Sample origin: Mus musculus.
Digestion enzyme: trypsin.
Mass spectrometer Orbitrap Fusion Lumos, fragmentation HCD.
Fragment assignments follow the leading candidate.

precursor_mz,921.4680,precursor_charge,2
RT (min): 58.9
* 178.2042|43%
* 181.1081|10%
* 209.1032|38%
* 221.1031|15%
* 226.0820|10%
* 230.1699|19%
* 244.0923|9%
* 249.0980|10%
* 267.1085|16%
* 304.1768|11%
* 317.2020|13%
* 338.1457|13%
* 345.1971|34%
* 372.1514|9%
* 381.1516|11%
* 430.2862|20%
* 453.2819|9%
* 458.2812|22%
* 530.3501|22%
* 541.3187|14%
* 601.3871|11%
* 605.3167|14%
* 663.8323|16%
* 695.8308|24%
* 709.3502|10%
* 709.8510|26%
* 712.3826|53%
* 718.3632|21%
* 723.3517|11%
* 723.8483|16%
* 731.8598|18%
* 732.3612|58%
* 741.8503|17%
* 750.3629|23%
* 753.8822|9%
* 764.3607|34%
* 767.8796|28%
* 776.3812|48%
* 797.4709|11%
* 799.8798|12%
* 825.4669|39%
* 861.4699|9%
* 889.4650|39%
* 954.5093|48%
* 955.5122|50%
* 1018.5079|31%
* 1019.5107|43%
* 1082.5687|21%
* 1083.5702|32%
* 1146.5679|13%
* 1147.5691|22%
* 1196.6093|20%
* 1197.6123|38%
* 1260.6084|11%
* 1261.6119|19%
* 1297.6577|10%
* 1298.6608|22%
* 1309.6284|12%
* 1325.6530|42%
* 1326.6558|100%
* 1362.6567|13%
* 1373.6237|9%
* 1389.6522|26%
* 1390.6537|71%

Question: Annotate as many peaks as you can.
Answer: 453.2819 y4; 345.1971 b1; 458.2812 b2; 605.3167 b3; 776.3812 b5; 889.4650 b6; 1018.5079 b7; 1146.5679 b8; 1260.6084 b9; 1389.6522 b10; 541.3187 b3-CH4SO; 712.3826 b5-CH4SO; 825.4669 b6-CH4SO; 954.5093 b7-CH4SO; 1082.5687 b8-CH4SO; 1196.6093 b9-CH4SO; 1325.6530 b10-CH4SO; 317.2020 a1; 430.2862 a2; 861.4699 a6; 230.1699 intact tag; 955.5122 b7-CH4SO isotope

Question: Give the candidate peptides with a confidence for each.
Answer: [TMT6plex]-DLM[Oxidation]GNIEQNEHAII
Certainty: 0.99
Runners-up: none

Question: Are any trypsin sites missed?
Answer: No site was missed.

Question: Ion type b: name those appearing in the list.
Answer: b1, b2, b3, b5, b6, b7, b8, b9 and b10.

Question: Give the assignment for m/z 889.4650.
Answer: Assignment for m/z 889.4650: b6, i.e. the first 6 residues (DLMGNI), charge 1+.

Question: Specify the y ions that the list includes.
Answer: y4.